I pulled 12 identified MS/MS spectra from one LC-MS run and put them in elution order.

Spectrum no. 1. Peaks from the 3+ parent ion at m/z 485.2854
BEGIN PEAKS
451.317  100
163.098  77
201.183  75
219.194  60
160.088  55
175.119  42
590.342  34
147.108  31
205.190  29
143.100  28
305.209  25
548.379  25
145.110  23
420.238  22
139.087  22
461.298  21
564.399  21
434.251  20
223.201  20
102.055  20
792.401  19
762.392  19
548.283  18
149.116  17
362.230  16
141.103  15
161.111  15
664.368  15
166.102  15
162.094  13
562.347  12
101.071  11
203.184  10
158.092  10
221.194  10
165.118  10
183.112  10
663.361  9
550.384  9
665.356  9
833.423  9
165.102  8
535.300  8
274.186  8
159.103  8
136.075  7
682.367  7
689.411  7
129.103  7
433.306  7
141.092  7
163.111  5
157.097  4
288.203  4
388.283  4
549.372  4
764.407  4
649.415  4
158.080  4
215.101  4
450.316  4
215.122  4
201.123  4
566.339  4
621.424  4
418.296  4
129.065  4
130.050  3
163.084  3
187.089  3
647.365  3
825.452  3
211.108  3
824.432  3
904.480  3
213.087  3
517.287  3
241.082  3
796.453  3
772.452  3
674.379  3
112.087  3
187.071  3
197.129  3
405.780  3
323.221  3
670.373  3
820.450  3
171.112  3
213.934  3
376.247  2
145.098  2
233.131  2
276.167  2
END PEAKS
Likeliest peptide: [iTRAQ8plex]-DQVDAAVK[iTRAQ8plex]
Certainty: 0.90
Molecular formula: C49[13C]14H108N16[15N]2O20
Error: -3.7 ppm
Stretches of unproven order: Q2-V3
Matched peaks: imm Q (101.071); whole tag (305.209); b1 (420.238); y1-H2O (433.306); y1 (451.317); y2 (550.384); y3 (621.424); b3 (647.365); b4 (762.392); b5 (833.423)

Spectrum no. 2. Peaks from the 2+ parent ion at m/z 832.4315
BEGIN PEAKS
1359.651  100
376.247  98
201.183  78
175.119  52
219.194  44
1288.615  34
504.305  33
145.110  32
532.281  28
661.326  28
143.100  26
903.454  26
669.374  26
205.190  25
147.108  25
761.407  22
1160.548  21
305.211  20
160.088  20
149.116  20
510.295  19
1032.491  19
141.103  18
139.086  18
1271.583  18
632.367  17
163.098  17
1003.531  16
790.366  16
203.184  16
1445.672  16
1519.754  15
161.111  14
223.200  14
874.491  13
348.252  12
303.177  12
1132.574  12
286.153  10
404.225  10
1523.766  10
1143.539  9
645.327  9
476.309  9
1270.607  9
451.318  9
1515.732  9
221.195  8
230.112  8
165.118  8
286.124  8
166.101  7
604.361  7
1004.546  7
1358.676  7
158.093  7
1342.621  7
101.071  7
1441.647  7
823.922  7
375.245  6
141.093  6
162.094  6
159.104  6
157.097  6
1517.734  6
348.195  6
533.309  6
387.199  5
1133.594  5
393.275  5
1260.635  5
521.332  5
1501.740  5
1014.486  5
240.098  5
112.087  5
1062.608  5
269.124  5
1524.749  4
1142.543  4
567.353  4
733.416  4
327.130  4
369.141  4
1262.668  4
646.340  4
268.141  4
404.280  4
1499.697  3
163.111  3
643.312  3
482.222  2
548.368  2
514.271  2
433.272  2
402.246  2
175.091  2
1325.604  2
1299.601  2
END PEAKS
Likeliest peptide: [iTRAQ8plex]-AQQELEEQTQR
Certainty: 0.99
Molecular formula: C61[13C]7H114N21[15N]O26
Error: +0.3 ppm
Stretches of unproven order: none
Matched peaks: imm Q (101.071); imm R-NH3 (112.087); y1-NH3 (158.093); y1 (175.119); QT internal (230.112); y2-NH3 (286.153); y2 (303.177); whole tag (305.211); a1 (348.252); b1 (376.247); y3-NH3 (387.199); y3 (404.225); a2 (476.309); b2 (504.305); y4-H2O (514.271); y4 (532.281); a3 (604.361); b3 (632.367); y5-H2O (643.312); y5 (661.326); a4 (733.416); b4 (761.407); y6 (790.366); precursor-NH3++ (823.922); b5 (874.491); y7 (903.454); b6 (1003.531); y8-H2O (1014.486); y8 (1032.491); b7 (1132.574); y9-H2O (1142.543); y9-NH3 (1143.539); y9 (1160.548); b8 (1260.635); y10-H2O (1270.607); y10-NH3 (1271.583); y10 (1288.615)

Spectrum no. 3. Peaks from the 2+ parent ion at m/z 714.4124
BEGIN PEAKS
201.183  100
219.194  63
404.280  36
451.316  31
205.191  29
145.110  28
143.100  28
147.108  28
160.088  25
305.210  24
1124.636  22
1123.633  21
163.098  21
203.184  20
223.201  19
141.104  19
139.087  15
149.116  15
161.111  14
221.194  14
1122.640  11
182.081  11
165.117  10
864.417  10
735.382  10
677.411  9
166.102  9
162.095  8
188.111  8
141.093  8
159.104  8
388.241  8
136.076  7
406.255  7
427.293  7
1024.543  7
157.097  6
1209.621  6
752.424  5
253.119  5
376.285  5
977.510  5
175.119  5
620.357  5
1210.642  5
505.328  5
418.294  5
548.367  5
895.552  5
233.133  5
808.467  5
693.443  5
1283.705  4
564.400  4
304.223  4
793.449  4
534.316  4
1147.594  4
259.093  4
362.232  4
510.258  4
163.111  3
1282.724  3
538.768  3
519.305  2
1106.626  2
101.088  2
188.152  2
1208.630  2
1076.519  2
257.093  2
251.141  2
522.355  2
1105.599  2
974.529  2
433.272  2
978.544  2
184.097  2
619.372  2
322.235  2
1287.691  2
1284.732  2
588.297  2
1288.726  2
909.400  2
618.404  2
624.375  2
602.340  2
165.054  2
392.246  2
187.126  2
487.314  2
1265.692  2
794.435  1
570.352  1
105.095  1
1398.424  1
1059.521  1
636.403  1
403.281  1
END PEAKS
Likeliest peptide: [iTRAQ8plex]-VTDDEIK[iTRAQ8plex]
Certainty: 0.90
Molecular formula: C48[13C]14H106N14[15N]2O21
Error: -1.8 ppm
Stretches of unproven order: none
Matched peaks: whole tag (305.210); a1 (376.285); b1 (404.280); y1 (451.316); b2-H2O (487.314); b2 (505.328); y2 (564.400); b3-H2O (602.340); b3 (620.357); y3 (693.443); b4 (735.382); y4 (808.467); b5 (864.417); b6 (977.510); y6 (1024.543)

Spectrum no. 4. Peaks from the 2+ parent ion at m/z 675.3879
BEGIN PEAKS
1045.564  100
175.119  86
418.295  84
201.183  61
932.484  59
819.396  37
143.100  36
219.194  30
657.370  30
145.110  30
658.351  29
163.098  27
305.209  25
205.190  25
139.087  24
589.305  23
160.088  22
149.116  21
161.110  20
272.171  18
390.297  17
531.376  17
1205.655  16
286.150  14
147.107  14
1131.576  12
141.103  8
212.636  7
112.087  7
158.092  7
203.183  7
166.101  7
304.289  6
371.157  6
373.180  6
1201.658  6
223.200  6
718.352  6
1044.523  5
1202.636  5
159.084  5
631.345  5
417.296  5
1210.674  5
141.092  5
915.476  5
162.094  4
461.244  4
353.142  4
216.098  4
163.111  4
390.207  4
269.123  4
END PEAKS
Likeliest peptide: [iTRAQ8plex]-LITEQASQR
Certainty: 0.99
Molecular formula: C50[13C]7H100N17[15N]O19
Error: -0.4 ppm
Stretches of unproven order: S7-Q8
Matched peaks: imm R-NH3 (112.087); y1-NH3 (158.092); y1 (175.119); y2-NH3 (286.150); y3-NH3 (373.180); y3 (390.207); a1 (390.297); b1 (418.295); y4 (461.244); b2 (531.376); y5 (589.305); y6 (718.352); y7 (819.396); y8 (932.484)

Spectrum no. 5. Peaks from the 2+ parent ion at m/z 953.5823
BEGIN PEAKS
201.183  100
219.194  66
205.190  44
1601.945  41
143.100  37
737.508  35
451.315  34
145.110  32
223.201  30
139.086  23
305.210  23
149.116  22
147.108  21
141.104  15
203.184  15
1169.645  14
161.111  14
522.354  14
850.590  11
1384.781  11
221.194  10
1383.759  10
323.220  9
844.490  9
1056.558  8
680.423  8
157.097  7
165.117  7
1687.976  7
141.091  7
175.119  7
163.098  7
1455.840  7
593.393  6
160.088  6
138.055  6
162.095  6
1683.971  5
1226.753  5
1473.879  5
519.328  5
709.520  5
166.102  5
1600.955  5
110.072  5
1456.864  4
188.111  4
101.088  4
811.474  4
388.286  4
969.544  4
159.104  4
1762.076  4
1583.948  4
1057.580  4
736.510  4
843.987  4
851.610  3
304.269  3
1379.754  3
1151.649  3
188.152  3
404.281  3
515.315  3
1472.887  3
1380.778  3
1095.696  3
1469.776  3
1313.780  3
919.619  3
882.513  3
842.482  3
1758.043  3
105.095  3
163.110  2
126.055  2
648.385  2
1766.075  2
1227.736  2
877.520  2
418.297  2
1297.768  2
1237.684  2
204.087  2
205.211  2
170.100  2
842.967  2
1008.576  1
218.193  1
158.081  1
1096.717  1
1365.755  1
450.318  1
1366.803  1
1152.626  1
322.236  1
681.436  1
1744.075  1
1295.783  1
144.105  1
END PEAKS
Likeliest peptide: [iTRAQ8plex]-K[iTRAQ8plex]LSSAMSAAK[iTRAQ8plex]
Certainty: 0.99
Molecular formula: C62[13C]21H148N21[15N]3O23S
Error: +0.8 ppm
Stretches of unproven order: none
Matched peaks: whole tag (305.210); y1 (451.315); y2 (522.354); y3 (593.393); b7-H2O++ (648.385); y4 (680.423); a1 (709.520); b1 (737.508); y5 (811.474); b2 (850.590); y6 (882.513); b3-H2O (919.619); y7 (969.544); y8 (1056.558); b5 (1095.696); y9-H2O (1151.649); y9-NH3 (1152.626); y9 (1169.645); b6 (1226.753); b7-H2O (1295.783); b7 (1313.780); b8-H2O (1366.803); b8 (1384.781); b9 (1455.840)

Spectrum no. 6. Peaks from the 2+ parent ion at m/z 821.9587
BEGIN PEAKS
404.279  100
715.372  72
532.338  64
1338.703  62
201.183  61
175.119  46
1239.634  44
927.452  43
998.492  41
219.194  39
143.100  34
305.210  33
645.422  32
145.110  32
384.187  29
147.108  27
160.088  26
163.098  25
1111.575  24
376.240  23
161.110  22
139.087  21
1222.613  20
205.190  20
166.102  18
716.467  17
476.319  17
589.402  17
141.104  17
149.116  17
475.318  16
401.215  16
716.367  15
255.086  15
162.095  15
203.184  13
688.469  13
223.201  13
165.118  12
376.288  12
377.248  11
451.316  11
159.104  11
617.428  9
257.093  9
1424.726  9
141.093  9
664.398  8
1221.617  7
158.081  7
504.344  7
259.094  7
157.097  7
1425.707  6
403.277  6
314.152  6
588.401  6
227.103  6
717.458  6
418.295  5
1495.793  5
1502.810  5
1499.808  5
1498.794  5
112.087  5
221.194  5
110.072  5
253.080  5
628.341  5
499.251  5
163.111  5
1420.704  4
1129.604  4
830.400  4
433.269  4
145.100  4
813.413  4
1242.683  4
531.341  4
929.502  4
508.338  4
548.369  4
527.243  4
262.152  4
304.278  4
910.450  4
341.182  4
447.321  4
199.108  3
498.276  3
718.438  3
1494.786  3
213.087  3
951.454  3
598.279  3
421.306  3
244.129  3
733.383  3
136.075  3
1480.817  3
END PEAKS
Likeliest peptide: [iTRAQ8plex]-VQIAPDSGGLPER
Certainty: 0.99
Molecular formula: C64[13C]7H119N20[15N]O23
Error: +2.2 ppm
Stretches of unproven order: P11-E12
Matched peaks: imm R-NH3 (112.087); y1 (175.119); PE-CO internal (199.108); PD internal (213.087); PE internal (227.103); whole tag (305.210); a1 (376.288); y3-NH3 (384.187); y3 (401.215); b1 (404.279); a2 (504.344); PDSGGL internal (527.243); b2 (532.338); a3 (617.428); y6 (628.341); b3 (645.422); a4 (688.469); y7 (715.372); b4 (716.467); y8 (830.400); y9 (927.452); y10 (998.492); y11 (1111.575); b9 (1129.604); y12-H2O (1221.617); y12-NH3 (1222.613); y12 (1239.634)

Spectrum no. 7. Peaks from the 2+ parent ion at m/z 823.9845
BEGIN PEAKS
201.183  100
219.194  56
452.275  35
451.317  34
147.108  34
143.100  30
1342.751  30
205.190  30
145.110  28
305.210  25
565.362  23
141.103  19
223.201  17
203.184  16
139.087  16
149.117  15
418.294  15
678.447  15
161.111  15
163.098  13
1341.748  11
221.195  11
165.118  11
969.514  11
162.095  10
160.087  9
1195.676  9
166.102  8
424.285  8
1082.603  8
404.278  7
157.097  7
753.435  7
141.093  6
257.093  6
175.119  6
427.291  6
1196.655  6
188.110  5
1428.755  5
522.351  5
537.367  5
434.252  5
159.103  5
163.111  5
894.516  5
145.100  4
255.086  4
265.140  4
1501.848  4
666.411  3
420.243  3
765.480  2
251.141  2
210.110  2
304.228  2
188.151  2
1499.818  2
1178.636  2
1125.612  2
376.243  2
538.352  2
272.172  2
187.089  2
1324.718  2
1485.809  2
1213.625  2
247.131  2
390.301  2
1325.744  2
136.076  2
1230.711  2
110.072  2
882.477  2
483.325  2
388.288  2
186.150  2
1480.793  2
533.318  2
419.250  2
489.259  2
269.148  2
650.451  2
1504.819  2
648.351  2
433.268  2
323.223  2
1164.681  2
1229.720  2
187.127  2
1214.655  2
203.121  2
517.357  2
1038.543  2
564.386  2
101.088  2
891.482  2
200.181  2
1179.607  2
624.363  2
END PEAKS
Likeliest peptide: [iTRAQ8plex]-FLLSESGSAK[iTRAQ8plex]
Certainty: 0.99
Molecular formula: C60[13C]14H123N17[15N]2O22
Error: +2.7 ppm
Stretches of unproven order: G7-S8
Matched peaks: whole tag (305.210); a1 (424.285); y1 (451.317); b1 (452.275); y2 (522.351); a2 (537.367); b2 (565.362); a3 (650.451); y4 (666.411); b3 (678.447); y5 (753.435); b4 (765.480); y6 (882.477); b5 (894.516); y7 (969.514); y8 (1082.603); b8 (1125.612); b9-H2O (1178.636); y9 (1195.676); b9 (1196.655)

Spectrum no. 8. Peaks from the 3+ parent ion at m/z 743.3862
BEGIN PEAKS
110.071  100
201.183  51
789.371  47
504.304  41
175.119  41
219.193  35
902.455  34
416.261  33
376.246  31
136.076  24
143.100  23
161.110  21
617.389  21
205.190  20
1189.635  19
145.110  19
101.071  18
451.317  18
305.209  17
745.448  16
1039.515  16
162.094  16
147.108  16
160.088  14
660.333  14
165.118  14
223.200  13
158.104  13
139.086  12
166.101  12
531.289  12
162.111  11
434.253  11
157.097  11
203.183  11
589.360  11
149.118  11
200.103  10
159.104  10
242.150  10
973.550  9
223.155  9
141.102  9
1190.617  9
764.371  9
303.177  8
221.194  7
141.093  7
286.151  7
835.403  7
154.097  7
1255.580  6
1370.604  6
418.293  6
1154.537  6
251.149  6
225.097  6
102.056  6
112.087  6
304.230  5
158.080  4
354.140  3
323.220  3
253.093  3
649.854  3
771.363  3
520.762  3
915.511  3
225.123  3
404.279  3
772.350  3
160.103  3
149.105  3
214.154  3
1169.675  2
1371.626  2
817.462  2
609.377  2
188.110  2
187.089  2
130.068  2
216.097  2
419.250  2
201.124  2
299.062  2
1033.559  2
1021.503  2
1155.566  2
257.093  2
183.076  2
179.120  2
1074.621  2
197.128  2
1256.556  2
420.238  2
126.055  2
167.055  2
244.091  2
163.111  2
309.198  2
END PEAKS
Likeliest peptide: [iTRAQ8plex]-AQIQLDTDHIEEDIQR
Certainty: 0.99
Molecular formula: C87[13C]7H154N27[15N]O34
Error: -0.9 ppm
Stretches of unproven order: none
Matched peaks: imm Q (101.071); imm E (102.056); imm H (110.071); imm R-NH3 (112.087); y1 (175.119); QI-CO internal (214.154); HI-CO internal (223.155); DH-CO internal (225.097); QI internal (242.150); HI internal (251.149); DH internal (253.093); y2-NH3 (286.151); y2 (303.177); whole tag (305.209); TDH internal (354.140); b1 (376.246); y3 (416.261); b2 (504.304); y4 (531.289); b3 (617.389); y5 (660.333); b4 (745.448); y6-H2O (771.363); y6-NH3 (772.350); y6 (789.371); y7 (902.455); b6 (973.550); y8-H2O (1021.503); y8 (1039.515); b7 (1074.621); y9 (1154.537); b8 (1189.635); y10 (1255.580); y11 (1370.604)

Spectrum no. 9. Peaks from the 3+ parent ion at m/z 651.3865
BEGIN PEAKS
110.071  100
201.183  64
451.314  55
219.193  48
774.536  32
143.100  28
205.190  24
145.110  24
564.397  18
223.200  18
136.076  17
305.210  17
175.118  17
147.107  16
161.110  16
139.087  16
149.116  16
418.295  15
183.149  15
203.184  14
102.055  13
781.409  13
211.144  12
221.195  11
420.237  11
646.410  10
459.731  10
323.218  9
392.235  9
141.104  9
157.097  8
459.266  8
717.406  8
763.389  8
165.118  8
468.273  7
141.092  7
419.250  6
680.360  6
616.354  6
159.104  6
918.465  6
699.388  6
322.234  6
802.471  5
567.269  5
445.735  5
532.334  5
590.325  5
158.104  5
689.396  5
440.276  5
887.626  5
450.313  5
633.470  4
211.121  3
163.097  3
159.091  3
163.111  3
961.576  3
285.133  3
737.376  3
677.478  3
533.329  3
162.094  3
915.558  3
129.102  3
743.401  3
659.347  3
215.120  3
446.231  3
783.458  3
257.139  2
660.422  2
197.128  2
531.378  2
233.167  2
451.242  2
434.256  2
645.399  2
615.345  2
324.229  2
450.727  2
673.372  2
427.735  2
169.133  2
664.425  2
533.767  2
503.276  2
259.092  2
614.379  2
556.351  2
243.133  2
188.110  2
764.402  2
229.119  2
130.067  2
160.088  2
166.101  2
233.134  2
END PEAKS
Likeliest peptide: [iTRAQ8plex]-DM[Oxidation]LTHFLPLIK[iTRAQ8plex]
Certainty: 0.99
Molecular formula: C77[13C]14H150N20[15N]2O22S
Error: -2.5 ppm
Stretches of unproven order: none
Matched peaks: imm H (110.071); whole tag (305.210); LPL internal (324.229); a1 (392.235); b1 (420.237); b5-H2O++ (450.727); y1 (451.314); b5++ (459.731); b2-CH4SO (503.276); y2 (564.397); b2 (567.269); b3-CH4SO (616.354); y3 (677.478); b3 (680.360); b4-CH4SO (717.406); b4-H2O (763.389); y4 (774.536); b4 (781.409); y5 (887.626); b5 (918.465)

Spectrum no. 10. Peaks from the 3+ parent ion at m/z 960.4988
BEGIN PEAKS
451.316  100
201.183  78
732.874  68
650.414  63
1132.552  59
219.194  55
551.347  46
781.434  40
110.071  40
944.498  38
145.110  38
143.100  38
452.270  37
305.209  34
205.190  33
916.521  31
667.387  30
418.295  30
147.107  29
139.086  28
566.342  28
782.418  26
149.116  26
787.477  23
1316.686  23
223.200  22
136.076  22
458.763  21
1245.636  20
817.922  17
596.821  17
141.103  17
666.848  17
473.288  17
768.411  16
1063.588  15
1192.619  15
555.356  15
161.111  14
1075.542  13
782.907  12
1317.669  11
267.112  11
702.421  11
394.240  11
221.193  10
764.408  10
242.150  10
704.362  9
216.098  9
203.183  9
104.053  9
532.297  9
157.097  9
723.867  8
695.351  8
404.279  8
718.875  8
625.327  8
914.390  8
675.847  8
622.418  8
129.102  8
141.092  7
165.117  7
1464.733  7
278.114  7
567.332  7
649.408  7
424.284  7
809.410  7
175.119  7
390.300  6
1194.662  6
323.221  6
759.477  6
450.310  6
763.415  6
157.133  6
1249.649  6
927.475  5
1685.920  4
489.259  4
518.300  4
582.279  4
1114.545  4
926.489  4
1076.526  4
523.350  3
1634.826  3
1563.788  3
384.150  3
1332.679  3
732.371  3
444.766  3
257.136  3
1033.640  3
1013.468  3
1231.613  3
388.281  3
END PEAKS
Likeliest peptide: [iTRAQ8plex]-FVVHEFEGTGGVALGMYNTDK[iTRAQ8plex]
Certainty: 0.99
Molecular formula: C116[13C]14H199N31[15N]2O38S
Error: -1.4 ppm
Stretches of unproven order: F1-V2
Matched peaks: imm M (104.053); imm H (110.071); GV-CO internal (129.102); imm Y (136.076); GV internal (157.097); NT internal (216.098); ALG internal (242.150); YN internal (278.114); whole tag (305.209); b4++ (394.240); a1 (424.284); y1 (451.316); b5++ (458.763); a2 (523.350); b6++ (532.297); b2 (551.347); y2 (566.342); b7++ (596.821); a3 (622.418); b8++ (625.327); b3 (650.414); b9-H2O++ (666.848); y3 (667.387); b9++ (675.847); b10-H2O++ (695.351); b10++ (704.362); b11-H2O++ (723.867); b11++ (732.874); a4 (759.477); y4-H2O (763.415); y4-NH3 (764.408); y4 (781.434); b12++ (782.418); b4 (787.477); b13++ (817.922); b5 (916.521); y5-H2O (926.489); y5-NH3 (927.475); y5 (944.498); b6 (1063.588); y6 (1075.542); y7-H2O (1114.545); y7 (1132.552); b7 (1192.619); y8 (1245.636); b8 (1249.649); y9 (1316.686); b9-H2O (1332.679); b11 (1464.733); b12 (1563.788); b13 (1634.826)

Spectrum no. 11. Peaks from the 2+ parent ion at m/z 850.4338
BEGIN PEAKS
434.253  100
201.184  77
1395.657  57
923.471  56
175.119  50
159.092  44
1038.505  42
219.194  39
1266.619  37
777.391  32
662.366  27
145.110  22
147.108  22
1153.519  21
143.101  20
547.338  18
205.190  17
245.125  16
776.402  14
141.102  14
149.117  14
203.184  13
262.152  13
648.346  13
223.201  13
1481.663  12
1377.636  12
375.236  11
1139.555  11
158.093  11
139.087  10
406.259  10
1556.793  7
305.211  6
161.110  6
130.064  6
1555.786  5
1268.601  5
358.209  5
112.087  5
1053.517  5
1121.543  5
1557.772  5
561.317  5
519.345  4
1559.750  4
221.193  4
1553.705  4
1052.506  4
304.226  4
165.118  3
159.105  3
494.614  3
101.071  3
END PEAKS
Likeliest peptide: [iTRAQ8plex]-ELDDFQSWLSR
Certainty: 0.99
Molecular formula: C69[13C]7H114N19[15N]O24
Error: +0.6 ppm
Stretches of unproven order: none
Matched peaks: imm Q (101.071); imm R-NH3 (112.087); y1-NH3 (158.093); imm W (159.092); y1 (175.119); y2-NH3 (245.125); y2 (262.152); whole tag (305.211); y3-NH3 (358.209); y3 (375.236); a1 (406.259); b1 (434.253); a2 (519.345); b2 (547.338); y4 (561.317); y5 (648.346); b3 (662.366); y6 (776.402); b4 (777.391); y7 (923.471); y8 (1038.505); b6 (1052.506); b7-H2O (1121.543); b7 (1139.555); y9 (1153.519); y10 (1266.619)

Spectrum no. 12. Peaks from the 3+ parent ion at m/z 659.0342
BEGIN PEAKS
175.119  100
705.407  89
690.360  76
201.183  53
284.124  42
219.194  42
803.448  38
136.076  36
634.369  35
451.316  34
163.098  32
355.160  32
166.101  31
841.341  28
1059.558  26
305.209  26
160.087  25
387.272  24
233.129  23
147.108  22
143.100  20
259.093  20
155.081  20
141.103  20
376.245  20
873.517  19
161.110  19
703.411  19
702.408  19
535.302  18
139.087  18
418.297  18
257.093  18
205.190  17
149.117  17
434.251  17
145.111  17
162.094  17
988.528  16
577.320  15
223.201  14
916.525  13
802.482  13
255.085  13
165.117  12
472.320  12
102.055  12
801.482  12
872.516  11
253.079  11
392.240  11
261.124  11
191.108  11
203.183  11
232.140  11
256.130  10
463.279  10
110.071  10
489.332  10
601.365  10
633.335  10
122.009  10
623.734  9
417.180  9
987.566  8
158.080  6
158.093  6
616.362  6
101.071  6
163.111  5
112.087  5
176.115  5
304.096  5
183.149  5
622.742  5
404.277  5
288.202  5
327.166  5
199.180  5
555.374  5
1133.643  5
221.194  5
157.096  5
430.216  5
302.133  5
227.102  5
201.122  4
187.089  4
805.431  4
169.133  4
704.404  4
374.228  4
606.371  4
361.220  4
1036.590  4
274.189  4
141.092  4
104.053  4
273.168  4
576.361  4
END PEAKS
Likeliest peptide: [iTRAQ8plex]-ETVAPGEALLGMDLVR
Certainty: 0.99
Molecular formula: C79[13C]7H147N22[15N]O27S
Error: +2.3 ppm
Stretches of unproven order: P5-E7, M12-D13
Matched peaks: imm E (102.055); imm M (104.053); imm R-NH3 (112.087); y1-NH3 (158.093); y1 (175.119); y2 (274.189); PGE internal (284.124); GMD internal (304.096); APGE internal (355.160); y3 (387.272); LGMD internal (417.180); b1 (434.251); b2 (535.302); a3 (606.371); b3-H2O (616.362); y5 (633.335); b3 (634.369); y6 (690.360); b4 (705.407); y7 (803.448); y8 (916.525); y9 (987.566); b7 (988.528); b8 (1059.558)

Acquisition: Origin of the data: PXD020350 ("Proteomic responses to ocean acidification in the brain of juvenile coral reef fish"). Origin (species): Acanthochromis polyacanthus. Sample details: material: whole brain; time: juvenile, 5 weeks old; extract: protein, tryptic peptides, SCX fractionated; mixed channels: control and elevated CO2 (short-term, long-term, inter-generational) for sensitive and tolerant parental phenotypes. The proteins had been digested by trypsin. The instrument was Q Exactive HF.